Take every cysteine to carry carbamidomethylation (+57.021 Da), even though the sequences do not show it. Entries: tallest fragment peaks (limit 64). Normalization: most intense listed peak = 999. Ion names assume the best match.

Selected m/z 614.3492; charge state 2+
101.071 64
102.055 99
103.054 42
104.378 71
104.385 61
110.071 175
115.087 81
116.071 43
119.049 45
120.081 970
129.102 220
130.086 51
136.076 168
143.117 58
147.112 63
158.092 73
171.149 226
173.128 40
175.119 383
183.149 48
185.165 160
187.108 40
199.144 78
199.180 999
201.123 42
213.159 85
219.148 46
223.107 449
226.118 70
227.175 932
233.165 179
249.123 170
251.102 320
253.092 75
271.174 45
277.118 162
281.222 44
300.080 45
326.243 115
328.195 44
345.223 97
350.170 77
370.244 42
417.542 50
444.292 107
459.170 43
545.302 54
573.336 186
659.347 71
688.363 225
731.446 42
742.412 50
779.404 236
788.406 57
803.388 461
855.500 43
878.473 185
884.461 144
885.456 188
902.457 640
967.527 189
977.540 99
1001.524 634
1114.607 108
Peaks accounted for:
- imm. E, 102.055
- y1-17, 158.092
- int. VV-28, 171.149
- y1, 175.119
- int. LV-28, 185.165
- int. VV, 199.144
- a2, 199.180
- int. LV, 213.159
- b2, 227.175
- y2-17, 271.174
- b3, 326.243
- y3-17, 328.195
- y3, 345.223
- y4, 444.292
- int. VDDE, 459.170
- y5, 573.336
- y6, 688.363
- y7, 803.388
- y8, 902.457
- y9, 1001.524
- y10, 1114.607
Call: ILVVDDEVGIR
P(correct): 99%
Elemental formula: C54H94N14O18 | Bonds covered: 9 of 10 | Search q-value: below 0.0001 | Precursor neutral mass: 1226.684 Da | Order taken from the database: G9-I10

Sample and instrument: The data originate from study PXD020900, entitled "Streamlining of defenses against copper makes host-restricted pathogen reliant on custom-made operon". Species of origin: Bordetella bronchiseptica. Conditions of this sample: material: cells; medium: Stainer-Scholte medium. Proteins were subjected to digestion with trypsin. What were the spectra measured on? Q Exactive.